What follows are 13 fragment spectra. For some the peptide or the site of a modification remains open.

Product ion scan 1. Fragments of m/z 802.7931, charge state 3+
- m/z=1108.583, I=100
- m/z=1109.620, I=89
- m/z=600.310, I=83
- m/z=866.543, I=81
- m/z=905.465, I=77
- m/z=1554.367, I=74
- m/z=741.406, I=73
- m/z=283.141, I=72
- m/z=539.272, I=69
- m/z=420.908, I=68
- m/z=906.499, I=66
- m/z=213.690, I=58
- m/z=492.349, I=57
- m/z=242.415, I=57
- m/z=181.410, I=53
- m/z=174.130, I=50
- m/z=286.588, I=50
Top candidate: IRAILLDAFTIAGSDEVTFILK, weak, 60%
Neutral mass: 2405.357 Da
Fragment matches: b8 = 866.543, y10 = 1108.583

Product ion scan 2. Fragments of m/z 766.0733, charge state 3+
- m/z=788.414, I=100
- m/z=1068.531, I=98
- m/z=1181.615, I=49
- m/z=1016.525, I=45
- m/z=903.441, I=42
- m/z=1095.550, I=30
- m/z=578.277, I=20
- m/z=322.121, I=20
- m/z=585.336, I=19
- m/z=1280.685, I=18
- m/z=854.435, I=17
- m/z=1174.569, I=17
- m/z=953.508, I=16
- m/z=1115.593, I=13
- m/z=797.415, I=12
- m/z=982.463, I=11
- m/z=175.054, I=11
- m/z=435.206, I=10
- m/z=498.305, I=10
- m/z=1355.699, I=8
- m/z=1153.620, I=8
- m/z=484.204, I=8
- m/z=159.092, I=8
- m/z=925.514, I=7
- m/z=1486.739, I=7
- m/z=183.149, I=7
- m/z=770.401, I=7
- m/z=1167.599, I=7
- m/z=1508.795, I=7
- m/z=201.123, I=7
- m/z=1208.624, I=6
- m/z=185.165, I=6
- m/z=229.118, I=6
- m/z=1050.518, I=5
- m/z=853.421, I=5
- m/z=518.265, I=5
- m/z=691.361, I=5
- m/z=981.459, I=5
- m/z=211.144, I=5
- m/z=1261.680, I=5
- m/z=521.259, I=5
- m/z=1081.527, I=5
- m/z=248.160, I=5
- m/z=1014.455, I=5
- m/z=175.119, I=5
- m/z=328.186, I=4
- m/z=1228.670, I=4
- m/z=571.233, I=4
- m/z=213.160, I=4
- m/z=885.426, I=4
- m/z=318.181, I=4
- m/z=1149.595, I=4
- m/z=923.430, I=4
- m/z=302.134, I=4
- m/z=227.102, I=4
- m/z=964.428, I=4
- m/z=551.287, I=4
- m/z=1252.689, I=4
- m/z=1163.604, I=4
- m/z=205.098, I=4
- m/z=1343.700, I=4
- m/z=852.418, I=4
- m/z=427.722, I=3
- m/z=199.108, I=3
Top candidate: VREISPDGVDLVLDPLGGSETK, very strong, 99%
Modified residues: none; Mass error: +1.0 ppm; Backbone bonds with an ion: 14 of 21; Neutral mass: 2295.198 Da; Order not shown by the fragments: V1-I4, P6-D7, G18-E20, T21-K22
Fragment matches: internal PL-CO = 183.149, internal LV-CO = 185.165, internal IS = 201.123, internal PL = 211.144, internal LV = 213.160, internal DL = 229.118, y2 = 248.160, internal VDL = 328.186, b8 2+ = 427.722, internal PDGVD = 484.204, b4 = 498.305, y5 = 521.259, y6 = 578.277, b5 = 585.336, y7 = 691.361, y8-H2O = 770.401, y8 = 788.414, b7 = 797.415, b8 = 854.435, y9-H2O = 885.426, y9 = 903.441, a9 = 925.514, b9 = 953.508, y10 = 1016.525, b10-H2O = 1050.518, b10 = 1068.531, y11 = 1115.593, a11 = 1153.620, b11-H2O = 1163.604, b11 = 1181.615, y12 = 1228.670, a12 = 1252.689, b12 = 1280.685, y13 = 1343.700, b14 = 1508.795

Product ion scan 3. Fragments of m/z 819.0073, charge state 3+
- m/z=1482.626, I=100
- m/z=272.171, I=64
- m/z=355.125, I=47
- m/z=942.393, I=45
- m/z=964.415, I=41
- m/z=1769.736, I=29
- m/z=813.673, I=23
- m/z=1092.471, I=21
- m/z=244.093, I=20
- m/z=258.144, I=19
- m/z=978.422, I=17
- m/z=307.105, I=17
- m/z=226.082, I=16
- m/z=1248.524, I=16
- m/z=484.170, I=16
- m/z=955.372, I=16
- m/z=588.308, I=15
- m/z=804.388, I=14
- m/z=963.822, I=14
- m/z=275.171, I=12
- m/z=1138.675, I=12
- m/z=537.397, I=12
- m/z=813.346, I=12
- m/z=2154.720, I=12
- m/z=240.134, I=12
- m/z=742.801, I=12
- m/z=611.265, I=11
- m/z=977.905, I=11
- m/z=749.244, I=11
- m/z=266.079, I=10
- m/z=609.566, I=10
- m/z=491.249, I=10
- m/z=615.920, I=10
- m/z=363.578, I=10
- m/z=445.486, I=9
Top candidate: [Gln->pyro-Glu]-QENEANGTEPHTNGQENMSEQK, weak, 60%
Neutral mass: 2454.000 Da
Fragment matches: internal EN-H2O = 226.082, internal EN = 244.093, y2-NH3 = 258.144, y2 = 275.171, b3 = 355.125, b4 = 484.170, y4 = 491.249, parent-NH3 3+ = 813.346, y17-NH3 2+ = 942.393, y18-NH3 2+ = 977.905, y11-NH3 = 1248.524, y13-NH3 = 1482.626, y16-NH3 = 1769.736

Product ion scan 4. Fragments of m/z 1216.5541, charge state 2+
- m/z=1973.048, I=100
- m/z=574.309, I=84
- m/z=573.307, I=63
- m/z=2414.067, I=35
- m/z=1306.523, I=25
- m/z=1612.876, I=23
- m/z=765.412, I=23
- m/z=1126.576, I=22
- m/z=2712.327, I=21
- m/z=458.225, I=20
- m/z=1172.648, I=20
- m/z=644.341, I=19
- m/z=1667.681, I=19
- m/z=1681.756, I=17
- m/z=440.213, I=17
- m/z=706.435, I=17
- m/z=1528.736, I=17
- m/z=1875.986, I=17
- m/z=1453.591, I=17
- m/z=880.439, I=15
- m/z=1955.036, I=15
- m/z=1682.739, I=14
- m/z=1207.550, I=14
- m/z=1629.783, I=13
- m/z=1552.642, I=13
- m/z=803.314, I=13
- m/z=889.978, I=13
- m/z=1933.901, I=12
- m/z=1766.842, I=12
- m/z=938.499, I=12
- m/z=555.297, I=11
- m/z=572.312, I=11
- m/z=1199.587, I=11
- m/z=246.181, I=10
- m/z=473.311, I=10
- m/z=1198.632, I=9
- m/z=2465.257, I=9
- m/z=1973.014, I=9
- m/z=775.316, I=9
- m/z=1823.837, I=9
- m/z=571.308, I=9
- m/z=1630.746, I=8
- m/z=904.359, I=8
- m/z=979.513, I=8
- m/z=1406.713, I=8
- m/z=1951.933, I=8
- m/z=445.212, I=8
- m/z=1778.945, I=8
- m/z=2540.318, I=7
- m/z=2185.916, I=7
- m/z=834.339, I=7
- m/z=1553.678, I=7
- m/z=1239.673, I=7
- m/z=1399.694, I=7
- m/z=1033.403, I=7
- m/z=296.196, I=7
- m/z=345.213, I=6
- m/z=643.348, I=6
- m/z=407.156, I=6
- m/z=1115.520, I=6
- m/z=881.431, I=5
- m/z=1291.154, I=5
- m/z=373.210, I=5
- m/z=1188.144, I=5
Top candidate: AMYDQGHTEC[Carbamidomethyl]IFVDYENIVK, very strong, 99%
Modified residues: carbamidomethylation on C10; Mass error: +4.6 ppm; Backbone bonds with an ion: 14 of 19; Neutral mass: 2431.094 Da; Order not shown by the fragments: A1-M2, Y3-D4, Y15-E16, N17-I18, V19-K20
Fragment matches: y2 = 246.181, internal YDQ = 407.156, y4 = 473.311, y6 = 765.412, a7 = 775.316, b7 = 803.314, b14 2+ = 834.339, y7 = 880.439, b8 = 904.359, y8 = 979.513, b9 = 1033.403, y18 2+ = 1115.520, y9 = 1126.576, parent-H2O 2+ = 1207.550, y10 = 1239.673, b11 = 1306.523, y11 = 1399.694, b12 = 1453.591, y12 = 1528.736, b13 = 1552.642, y13 = 1629.783, b14 = 1667.681, y14 = 1766.842, y15 = 1823.837, y16-H2O = 1933.901, y16 = 1951.933

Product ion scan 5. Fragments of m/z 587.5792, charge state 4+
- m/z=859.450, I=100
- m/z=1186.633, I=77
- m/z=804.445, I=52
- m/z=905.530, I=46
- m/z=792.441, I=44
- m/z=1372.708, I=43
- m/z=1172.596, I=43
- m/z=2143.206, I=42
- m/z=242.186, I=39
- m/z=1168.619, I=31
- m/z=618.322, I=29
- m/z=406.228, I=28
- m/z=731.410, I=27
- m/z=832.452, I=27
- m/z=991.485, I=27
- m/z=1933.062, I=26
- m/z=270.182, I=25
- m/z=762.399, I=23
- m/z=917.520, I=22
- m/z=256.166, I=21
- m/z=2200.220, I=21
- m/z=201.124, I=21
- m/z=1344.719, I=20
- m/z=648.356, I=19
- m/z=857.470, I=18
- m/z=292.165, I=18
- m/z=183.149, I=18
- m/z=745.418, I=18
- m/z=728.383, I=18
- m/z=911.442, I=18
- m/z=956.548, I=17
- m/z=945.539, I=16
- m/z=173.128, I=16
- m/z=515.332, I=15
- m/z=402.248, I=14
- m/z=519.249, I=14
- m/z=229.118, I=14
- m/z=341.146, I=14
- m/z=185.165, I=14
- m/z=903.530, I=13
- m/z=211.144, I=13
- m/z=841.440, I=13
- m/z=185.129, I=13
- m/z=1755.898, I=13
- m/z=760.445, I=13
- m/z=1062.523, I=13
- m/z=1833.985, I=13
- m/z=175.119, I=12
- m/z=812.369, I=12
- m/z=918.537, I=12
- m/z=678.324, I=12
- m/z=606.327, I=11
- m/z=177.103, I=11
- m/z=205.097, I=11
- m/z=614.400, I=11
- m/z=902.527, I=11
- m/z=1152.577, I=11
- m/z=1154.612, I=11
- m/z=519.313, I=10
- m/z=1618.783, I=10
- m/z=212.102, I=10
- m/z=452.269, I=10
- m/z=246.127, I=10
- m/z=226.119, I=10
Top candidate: FGPIVHIHVDKNSPQGIVYVK, strong, 90%
Modified residues: none; Mass error: +1.2 ppm; Backbone bonds with an ion: 6 of 20; Neutral mass: 2346.288 Da; Order not shown by the fragments: P3-I4, H6-I7, H8-S13, P14-K21
Fragment matches: a2 = 177.103, b2 = 205.097, y8 2+ = 452.269, b14-H2O 2+ = 762.399, y14 2+ = 792.441, y8 = 903.530, y16 = 1833.985, y17 = 1933.062, y19 = 2143.206, y20 = 2200.220

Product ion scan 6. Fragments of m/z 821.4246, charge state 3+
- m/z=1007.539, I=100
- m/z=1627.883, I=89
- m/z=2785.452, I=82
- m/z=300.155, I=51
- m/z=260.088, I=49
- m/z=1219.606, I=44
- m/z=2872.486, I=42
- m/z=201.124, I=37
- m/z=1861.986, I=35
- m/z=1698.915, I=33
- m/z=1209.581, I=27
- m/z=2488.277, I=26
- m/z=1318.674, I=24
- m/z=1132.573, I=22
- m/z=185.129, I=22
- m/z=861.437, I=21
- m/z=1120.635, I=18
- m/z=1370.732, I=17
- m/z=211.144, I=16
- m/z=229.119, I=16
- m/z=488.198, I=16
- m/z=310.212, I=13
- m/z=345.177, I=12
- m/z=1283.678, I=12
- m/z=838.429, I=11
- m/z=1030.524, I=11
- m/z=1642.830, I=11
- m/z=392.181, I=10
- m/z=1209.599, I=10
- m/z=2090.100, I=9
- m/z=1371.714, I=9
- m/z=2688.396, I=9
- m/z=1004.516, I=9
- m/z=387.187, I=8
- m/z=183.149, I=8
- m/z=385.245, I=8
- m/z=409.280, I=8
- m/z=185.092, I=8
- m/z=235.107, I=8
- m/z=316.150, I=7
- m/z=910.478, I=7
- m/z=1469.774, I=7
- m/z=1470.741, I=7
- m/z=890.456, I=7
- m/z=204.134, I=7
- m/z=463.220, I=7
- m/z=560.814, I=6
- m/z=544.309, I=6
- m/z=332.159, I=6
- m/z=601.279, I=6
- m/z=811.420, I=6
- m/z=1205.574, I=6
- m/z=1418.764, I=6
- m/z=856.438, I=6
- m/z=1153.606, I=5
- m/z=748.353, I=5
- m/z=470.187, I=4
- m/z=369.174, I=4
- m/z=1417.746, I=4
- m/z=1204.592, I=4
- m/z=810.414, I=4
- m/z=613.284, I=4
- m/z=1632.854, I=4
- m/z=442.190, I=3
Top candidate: SGDIDIYAPLVVSGAGFFNTYKK, very strong, 99%
Modified residues: none; Mass error: -0.4 ppm; Backbone bonds with an ion: 11 of 22; Neutral mass: 2461.252 Da; Order not shown by the fragments: S1-D3, P9-L10, G14-A15, G16-K23
Fragment matches: b3 = 260.088, internal PLV = 310.212, internal YAP = 332.159, internal DIY = 392.181, internal PLVV = 409.280, internal DIYA = 463.220, b5-H2O = 470.187, b5 = 488.198, b6 = 601.279, y8 = 1004.516, y10 = 1132.573, y11 = 1219.606, y12 = 1318.674, y13 = 1417.746, y15 = 1627.883, y16 = 1698.915, y17 = 1861.986, y19 = 2090.100

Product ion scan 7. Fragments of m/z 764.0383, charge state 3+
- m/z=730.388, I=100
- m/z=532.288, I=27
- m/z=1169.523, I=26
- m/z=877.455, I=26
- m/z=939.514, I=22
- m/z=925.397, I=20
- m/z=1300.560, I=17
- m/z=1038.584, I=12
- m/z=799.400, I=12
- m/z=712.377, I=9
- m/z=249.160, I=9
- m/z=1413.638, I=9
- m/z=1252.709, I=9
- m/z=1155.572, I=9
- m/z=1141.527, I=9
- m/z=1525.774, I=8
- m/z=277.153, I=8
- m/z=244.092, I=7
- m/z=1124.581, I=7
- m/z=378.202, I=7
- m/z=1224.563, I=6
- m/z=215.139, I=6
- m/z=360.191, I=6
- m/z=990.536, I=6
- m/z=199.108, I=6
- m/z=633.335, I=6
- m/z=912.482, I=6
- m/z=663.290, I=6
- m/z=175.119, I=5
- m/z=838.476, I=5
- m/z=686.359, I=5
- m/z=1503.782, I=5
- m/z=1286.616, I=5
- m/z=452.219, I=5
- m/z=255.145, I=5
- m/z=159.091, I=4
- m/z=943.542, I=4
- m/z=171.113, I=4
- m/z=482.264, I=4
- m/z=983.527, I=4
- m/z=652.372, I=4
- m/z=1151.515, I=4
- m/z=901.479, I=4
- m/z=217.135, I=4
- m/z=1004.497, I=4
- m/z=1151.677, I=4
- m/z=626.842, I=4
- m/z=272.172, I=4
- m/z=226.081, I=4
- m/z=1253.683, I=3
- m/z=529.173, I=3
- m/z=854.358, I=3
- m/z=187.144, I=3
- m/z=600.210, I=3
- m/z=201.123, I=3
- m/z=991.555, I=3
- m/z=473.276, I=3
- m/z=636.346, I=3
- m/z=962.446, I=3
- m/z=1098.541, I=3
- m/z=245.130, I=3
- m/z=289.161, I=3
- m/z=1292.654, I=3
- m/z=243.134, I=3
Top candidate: SSADQVEHAPFMLFPTPYPR, very strong, 99%
Modified residues: none; Mass error: +1.8 ppm; Backbone bonds with an ion: 10 of 19; Neutral mass: 2289.093 Da; Order not shown by the fragments: S1-H8, P10-F11, P17-Y18
Fragment matches: internal PT-CO = 171.113, y1 = 175.119, internal PT = 199.108, internal PF-CO = 217.135, internal DQ = 244.092, internal PF = 245.130, y2-NH3 = 255.145, y2 = 272.172, y4 = 532.288, y5 = 633.335, y6-H2O = 712.377, y6 = 730.388, b8 = 854.358, y7 = 877.455, b9 = 925.397, y8 = 990.536, a11 = 1141.527, b11-H2O = 1151.515, b11 = 1169.523, b12 = 1300.560, b13 = 1413.638

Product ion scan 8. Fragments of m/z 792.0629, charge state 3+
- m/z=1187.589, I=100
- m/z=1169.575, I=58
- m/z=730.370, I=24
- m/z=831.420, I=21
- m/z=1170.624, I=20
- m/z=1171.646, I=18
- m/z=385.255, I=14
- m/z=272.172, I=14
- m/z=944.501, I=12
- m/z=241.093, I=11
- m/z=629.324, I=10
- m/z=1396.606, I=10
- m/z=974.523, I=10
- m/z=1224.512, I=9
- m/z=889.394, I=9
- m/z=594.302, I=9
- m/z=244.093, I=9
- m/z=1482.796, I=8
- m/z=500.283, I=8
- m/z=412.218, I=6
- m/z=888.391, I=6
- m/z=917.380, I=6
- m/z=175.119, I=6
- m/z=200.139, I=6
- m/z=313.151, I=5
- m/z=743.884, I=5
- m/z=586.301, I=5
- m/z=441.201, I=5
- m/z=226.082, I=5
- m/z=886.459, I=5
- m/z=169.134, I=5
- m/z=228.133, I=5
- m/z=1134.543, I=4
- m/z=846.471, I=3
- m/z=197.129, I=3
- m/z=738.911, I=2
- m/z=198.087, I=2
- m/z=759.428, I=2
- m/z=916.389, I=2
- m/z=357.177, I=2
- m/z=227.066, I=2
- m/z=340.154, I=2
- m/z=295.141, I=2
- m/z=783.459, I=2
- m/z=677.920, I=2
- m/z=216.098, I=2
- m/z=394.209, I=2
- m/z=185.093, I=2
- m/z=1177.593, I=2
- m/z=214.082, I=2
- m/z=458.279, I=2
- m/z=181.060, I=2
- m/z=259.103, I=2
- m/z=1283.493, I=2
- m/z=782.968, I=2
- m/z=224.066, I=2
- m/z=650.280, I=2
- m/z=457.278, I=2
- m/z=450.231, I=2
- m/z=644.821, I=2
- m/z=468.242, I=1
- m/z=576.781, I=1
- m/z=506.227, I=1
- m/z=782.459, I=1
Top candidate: INEM[Oxidation]DVLSLRDDNNNLRQAK, weak, 60%
Neutral mass: 2373.167 Da
Fragment matches: a2 = 200.139, b2 = 228.133, b3-NH3 = 340.154, b3 = 357.177, b10 2+ = 594.302, b10-H2O = 1169.575, b10 = 1187.589

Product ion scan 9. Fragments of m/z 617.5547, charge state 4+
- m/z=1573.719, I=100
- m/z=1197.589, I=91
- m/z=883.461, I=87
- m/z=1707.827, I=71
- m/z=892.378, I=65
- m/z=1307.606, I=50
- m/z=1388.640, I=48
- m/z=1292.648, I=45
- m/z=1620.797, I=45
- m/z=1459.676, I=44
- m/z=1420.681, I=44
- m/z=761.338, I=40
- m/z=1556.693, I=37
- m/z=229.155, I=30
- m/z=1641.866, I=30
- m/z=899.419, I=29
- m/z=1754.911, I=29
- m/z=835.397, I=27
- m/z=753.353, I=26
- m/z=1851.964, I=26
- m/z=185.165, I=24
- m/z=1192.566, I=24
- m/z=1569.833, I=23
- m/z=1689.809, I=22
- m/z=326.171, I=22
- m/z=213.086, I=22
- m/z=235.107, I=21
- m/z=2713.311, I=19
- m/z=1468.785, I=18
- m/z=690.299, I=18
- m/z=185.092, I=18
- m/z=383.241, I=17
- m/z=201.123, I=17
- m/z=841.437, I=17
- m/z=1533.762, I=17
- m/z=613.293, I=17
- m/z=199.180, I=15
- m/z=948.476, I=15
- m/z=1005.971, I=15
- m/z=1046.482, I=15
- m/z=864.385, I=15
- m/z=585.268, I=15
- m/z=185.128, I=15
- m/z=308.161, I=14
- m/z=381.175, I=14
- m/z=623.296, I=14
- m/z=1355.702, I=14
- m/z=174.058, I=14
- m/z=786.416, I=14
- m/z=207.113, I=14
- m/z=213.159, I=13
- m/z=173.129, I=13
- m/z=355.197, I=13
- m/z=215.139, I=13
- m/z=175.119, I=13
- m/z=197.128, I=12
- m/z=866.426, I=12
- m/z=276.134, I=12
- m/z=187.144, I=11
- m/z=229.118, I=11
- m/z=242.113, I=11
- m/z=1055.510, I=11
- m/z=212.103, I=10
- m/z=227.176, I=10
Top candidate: ETLLDSTSSIIDHNDSLQDHVK, strong, 90%
Modified residues: none; Mass error: +0.9 ppm; Backbone bonds with an ion: 9 of 21; Neutral mass: 2466.190 Da; Order not shown by the fragments: E1-L4, D5-T7, N14-D19, H20-K22
Fragment matches: b2-H2O = 213.086, y2-NH3 = 229.155, b3-H2O = 326.171, y3 = 383.241, parent-NH3 4+ = 613.293, y18 2+ = 1005.971, y9 = 1055.510, y10 = 1192.566, y11 = 1307.606, y12 = 1420.681, y13 = 1533.762, y14 = 1620.797, y15-H2O = 1689.809, y15 = 1707.827

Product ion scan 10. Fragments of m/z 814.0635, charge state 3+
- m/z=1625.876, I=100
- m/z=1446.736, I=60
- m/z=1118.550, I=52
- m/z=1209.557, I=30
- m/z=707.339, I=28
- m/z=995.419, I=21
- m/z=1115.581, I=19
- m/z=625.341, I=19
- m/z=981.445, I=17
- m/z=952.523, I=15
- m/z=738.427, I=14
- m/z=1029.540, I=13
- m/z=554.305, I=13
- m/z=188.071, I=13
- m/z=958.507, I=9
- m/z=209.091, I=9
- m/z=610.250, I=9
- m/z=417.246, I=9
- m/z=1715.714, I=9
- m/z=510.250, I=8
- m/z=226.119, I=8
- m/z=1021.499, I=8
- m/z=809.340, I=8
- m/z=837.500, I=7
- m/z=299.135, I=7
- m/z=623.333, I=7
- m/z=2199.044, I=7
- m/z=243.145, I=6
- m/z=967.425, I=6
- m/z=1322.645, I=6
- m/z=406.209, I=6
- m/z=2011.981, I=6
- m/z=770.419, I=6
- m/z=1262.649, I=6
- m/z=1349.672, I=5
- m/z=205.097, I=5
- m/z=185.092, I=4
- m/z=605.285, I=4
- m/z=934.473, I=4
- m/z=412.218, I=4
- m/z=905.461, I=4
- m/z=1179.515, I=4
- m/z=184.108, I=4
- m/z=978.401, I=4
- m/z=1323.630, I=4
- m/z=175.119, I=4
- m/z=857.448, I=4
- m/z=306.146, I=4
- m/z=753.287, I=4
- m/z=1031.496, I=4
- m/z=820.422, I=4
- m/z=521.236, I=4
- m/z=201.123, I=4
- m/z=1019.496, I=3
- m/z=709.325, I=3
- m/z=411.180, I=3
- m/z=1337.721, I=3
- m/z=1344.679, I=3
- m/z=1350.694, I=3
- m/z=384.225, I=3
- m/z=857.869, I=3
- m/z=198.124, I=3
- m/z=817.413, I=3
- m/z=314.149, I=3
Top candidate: C[Carbamidomethyl]LHVINEDIDIPSNLPSSMSAK, strong, 90%
Modified residues: carbamidomethylation on C1; Mass error: -3.6 ppm; Backbone bonds with an ion: 10 of 21; Neutral mass: 2439.169 Da; Order not shown by the fragments: C1-H3, N6-D8, I9-D10, P16-K22
Fragment matches: y2-NH3 = 201.123, internal PSN = 299.135, b3 = 411.180, internal IPSN = 412.218, b4 = 510.250, b10 2+ = 605.285, b5 = 623.333, y7 = 707.339, y8 = 820.422, y9 = 934.473, b8 = 981.445, y10 = 1021.499, y11 = 1118.550, b10 = 1209.557, b11 = 1322.645

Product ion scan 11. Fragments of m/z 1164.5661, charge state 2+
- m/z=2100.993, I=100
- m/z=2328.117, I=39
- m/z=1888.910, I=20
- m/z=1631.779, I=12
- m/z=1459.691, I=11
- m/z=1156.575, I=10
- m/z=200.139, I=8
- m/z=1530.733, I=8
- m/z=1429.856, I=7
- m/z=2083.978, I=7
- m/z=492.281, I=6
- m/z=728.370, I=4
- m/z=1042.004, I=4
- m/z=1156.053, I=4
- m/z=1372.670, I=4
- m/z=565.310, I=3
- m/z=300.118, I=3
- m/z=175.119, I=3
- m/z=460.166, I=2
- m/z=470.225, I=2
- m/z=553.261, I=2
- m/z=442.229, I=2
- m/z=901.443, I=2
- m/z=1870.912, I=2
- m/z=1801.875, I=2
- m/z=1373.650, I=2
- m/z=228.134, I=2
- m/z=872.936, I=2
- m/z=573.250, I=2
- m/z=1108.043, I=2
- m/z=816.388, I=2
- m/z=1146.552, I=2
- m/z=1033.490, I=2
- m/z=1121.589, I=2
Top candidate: NIPDSGLTASSEWNKYFTAAR, very strong, 99%
Modified residues: none; Mass error: -0.2 ppm; Backbone bonds with an ion: 12 of 20; Neutral mass: 2327.118 Da; Order not shown by the fragments: N1-I2, P3-D4, S11-E12, W13-K15, F17-A20
Fragment matches: y1 = 175.119, a2 = 200.139, b2 = 228.134, internal PDS = 300.118, internal PDSGL = 470.225, y5 = 565.310, y6 = 728.370, y14 2+ = 816.388, y15 2+ = 872.936, y16 2+ = 901.443, b19-NH3 2+ = 1033.490, parent-NH3 2+ = 1156.053, y9 = 1156.575, y11 = 1372.670, y12 = 1459.691, y13 = 1530.733, y14 = 1631.779, y16 = 1801.875, y17-H2O = 1870.912, y17 = 1888.910, y19-NH3 = 2083.978, y19 = 2100.993, parent = 2328.117

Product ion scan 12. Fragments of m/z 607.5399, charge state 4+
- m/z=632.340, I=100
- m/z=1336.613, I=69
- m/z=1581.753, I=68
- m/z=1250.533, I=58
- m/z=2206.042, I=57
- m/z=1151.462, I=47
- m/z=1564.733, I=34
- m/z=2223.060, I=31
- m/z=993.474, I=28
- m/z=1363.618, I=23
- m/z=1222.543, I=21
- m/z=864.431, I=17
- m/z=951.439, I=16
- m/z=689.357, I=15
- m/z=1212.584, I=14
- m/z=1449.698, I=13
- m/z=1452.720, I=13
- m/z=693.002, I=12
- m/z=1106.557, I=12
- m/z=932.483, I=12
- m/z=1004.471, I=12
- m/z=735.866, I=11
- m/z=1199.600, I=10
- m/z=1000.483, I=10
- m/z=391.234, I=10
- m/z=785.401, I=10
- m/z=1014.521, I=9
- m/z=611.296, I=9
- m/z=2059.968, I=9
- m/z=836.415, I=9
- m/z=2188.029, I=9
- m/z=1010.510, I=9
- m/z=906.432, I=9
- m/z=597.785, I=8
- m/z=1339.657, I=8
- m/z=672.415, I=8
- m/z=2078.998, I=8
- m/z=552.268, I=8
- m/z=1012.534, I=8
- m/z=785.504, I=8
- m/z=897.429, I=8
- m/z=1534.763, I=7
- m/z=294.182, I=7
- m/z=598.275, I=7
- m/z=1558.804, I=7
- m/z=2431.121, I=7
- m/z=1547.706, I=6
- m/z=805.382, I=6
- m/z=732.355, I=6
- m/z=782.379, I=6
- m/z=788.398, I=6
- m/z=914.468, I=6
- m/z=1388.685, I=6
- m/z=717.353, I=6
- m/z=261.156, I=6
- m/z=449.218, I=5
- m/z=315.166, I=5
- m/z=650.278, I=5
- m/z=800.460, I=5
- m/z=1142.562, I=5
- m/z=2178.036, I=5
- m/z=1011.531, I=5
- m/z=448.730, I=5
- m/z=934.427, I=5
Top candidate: YAGHAHHFDDVIIDGNLEEFK, strong, 90%
Modified residues: none; Mass error: +0.6 ppm; Backbone bonds with an ion: 7 of 20; Neutral mass: 2426.130 Da; Order not shown by the fragments: Y1-D10, G15-L17, F20-K21
Fragment matches: y2 = 294.182, y4 = 552.268, y7 = 836.415, y8 = 951.439, b10 = 1151.462, a11 = 1222.543, b11 = 1250.533, b12 = 1363.618

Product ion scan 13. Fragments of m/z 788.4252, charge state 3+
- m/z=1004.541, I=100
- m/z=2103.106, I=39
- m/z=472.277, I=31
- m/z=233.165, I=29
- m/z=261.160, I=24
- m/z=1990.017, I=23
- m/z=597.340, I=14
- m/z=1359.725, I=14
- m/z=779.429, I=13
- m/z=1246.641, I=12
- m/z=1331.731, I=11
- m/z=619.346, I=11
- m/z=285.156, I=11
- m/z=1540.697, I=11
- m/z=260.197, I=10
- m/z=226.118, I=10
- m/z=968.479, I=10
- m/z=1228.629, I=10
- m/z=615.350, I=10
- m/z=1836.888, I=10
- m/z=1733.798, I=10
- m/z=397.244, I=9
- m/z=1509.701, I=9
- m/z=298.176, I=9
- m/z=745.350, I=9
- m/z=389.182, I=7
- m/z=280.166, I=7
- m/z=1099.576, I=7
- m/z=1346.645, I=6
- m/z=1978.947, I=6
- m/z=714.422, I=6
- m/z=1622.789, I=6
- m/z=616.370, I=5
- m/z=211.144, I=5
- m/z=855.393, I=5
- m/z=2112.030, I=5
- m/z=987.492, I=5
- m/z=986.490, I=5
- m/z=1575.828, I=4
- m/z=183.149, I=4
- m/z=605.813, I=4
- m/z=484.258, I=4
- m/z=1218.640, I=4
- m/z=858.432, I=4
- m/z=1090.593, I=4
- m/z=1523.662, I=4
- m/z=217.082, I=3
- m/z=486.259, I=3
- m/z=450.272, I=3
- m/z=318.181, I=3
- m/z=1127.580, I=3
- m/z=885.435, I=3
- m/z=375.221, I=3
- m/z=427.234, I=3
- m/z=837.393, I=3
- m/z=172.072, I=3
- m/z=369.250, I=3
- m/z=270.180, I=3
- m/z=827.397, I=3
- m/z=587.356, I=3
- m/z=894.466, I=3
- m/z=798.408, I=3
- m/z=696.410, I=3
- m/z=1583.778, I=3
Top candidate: FLITDRPTNSTLPQYIQDLK, strong, 90%
Modified residues: none; Mass error: +0.2 ppm; Backbone bonds with an ion: 8 of 19; Neutral mass: 2362.254 Da; Order not shown by the fragments: F1-L2, T4-T11, P13-Q14, I16-Q17, L19-K20
Fragment matches: internal LP-CO = 183.149, internal LP = 211.144, internal TD = 217.082, internal PQ = 226.118, a2 = 233.165, y2 = 260.197, b2 = 261.160, y3 = 375.221, internal PQY = 389.182, y4-NH3 = 486.259, y5 = 616.370, internal PQYIQD = 745.350, y6 = 779.429, y8 = 1004.541, b10-H2O = 1127.580, a11 = 1218.640, b11-H2O = 1228.629, b11 = 1246.641, a12 = 1331.731, b12 = 1359.725, y17 = 1990.017, y18 = 2103.106

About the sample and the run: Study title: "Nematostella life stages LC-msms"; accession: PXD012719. The sample was obtained from Nematostella vectensis. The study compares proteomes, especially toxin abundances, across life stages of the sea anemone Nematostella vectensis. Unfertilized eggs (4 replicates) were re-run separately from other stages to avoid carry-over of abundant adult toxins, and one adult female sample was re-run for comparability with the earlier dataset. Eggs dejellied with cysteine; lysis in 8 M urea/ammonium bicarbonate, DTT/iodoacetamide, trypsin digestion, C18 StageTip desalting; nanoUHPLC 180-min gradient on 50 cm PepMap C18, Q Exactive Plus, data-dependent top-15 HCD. Protein cleavage by trypsin. Fragments with a clear isotope pattern were recalculated as singly charged ions.